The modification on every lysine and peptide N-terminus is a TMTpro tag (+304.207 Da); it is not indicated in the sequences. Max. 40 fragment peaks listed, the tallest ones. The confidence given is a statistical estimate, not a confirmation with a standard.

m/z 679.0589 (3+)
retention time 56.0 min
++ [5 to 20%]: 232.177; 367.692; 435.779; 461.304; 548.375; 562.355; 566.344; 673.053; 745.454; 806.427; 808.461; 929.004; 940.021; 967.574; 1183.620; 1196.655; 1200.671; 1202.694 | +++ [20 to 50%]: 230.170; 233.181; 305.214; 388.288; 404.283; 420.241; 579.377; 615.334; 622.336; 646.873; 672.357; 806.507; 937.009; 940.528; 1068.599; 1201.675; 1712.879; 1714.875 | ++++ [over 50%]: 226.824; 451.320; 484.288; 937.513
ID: DKN[+0.9840]FDNIQK
Assignment confidence: 99%
PTMs: deamidation on N3; Monoisotopic mass: 2034.1567 Da; Mass error: -0.9 ppm; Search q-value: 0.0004; Neutral mass: 2034.155 Da; Stretches of unproven order: F4-D5
Assigned peaks: [(305.214, "whole tag"), (420.241, "b(1)"), (451.320, "y(1)"), (484.288, "b(3)^2"), (562.355, "y(2)-NH3"), (579.377, "y(2)"), (615.334, "b(5)^2"), (672.357, "b(6)^2"), (673.053, "p-H2O^3"), (806.507, "y(4)"), (808.461, "y(8)^2"), (967.574, "b(3)"), (1068.599, "y(6)"), (1183.620, "y(7)")]

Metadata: The digest was prepared with trypsin. Which instrument? Orbitrap Fusion Lumos.